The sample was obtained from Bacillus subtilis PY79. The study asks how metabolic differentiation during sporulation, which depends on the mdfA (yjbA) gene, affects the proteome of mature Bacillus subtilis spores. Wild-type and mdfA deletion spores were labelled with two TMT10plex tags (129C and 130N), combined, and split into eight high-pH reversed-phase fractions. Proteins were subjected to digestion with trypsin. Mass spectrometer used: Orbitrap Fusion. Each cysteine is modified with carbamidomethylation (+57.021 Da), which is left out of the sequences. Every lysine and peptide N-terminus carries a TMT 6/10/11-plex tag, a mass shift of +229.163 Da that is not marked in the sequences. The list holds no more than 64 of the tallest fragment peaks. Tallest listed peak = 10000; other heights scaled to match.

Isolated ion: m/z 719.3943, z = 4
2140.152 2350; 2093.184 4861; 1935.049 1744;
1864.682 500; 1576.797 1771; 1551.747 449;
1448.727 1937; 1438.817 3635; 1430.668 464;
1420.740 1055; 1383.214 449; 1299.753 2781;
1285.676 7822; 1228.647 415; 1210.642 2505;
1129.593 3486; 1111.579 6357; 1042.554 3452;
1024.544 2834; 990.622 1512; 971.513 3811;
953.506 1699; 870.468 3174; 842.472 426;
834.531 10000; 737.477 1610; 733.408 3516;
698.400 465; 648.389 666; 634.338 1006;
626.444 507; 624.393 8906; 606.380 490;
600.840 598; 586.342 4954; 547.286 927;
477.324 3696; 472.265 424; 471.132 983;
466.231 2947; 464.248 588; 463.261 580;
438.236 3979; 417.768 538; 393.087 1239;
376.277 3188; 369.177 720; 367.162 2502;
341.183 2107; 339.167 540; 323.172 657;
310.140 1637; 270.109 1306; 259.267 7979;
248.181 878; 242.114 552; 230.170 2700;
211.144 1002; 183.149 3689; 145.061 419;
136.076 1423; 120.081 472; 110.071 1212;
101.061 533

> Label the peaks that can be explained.
m/z 376.277: y(1) +K
m/z 477.324: y(2) +T
m/z 624.393: y(3) +F
m/z 737.477: y(4) +I
m/z 834.531: y(5) +P
m/z 417.768: y(5)++
m/z 990.622: y(7) +GV
m/z 586.342: b(4)
m/z 733.408: b(5) +F
m/z 870.468: b(6) +H
m/z 971.513: b(7) +T
m/z 1042.554: b(8) +A
m/z 1129.593: b(9) +S
m/z 1228.647: b(10) +V
m/z 1285.676: b(11) +G
m/z 1448.727: b(12) +Y
m/z 1576.797: b(13) +Q
m/z 606.380: y(3)-H2O
m/z 953.506: b(7)-H2O
m/z 1024.544: b(8)-H2O
m/z 1111.579: b(9)-H2O
m/z 1210.642: b(10)-H2O
m/z 634.338: b(11)-H2O++
m/z 842.472: a(6)
m/z 1420.740: a(12)
m/z 183.149: internal PI-CO
m/z 211.144: internal PI
m/z 323.172: internal QPP
m/z 110.071: immonium H
m/z 120.081: immonium F
m/z 136.076: immonium Y
m/z 230.170: intact tag

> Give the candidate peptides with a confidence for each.
GLADFHTASVGYQPPNGVPIFTK
Confidence: very strong, 99%

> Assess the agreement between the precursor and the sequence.
The m/z calculates to 719.3943, so the error is 0.0 ppm.

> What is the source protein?
Spore coat protein I (cotI, O34656), residues 143 to 165.

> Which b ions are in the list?
b4, b5, b6, b7, b8, b9, b10, b11, b12 and b13.